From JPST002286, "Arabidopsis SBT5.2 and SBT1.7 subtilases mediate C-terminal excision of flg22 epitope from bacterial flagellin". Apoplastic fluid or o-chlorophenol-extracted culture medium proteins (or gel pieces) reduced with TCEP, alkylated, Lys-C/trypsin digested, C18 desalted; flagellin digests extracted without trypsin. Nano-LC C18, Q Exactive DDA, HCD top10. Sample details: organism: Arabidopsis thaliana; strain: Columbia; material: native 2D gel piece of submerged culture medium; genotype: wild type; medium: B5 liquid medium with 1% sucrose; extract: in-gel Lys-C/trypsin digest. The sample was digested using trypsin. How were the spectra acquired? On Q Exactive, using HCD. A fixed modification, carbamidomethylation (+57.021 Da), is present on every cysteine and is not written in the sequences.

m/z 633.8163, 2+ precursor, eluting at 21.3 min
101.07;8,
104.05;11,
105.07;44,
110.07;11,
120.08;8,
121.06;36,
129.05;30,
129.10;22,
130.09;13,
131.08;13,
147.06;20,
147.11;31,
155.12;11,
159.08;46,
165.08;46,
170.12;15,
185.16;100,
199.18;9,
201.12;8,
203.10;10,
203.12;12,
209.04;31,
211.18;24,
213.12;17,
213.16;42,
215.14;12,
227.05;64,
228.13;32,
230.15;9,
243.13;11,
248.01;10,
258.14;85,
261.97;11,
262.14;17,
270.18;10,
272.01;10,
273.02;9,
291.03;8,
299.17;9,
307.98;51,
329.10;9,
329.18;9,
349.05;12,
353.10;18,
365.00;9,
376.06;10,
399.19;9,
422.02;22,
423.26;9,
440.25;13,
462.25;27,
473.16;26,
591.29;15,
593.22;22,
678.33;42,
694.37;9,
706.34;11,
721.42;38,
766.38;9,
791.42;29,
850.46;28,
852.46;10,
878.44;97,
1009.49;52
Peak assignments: Imm-M at 104.05; y1-H2O at 129.10; y1-NH3 at 130.09; a2 at 131.08; y1 at 147.11; b2 at 159.08; a3 at 230.15; b3 at 258.14; y2 at 262.14; y4 at 462.25; y5 at 591.29; y6 at 678.33; y7 at 791.42; y8 at 878.44; y9 at 1009.49
First choice: TGVMSISESLDK
Estimated confidence: high, 99%
Alternative assignments: n/a
Formula: C52H91N13O21S; Share of listed intensity explained: 34%; Cleavages seen: 9 of 11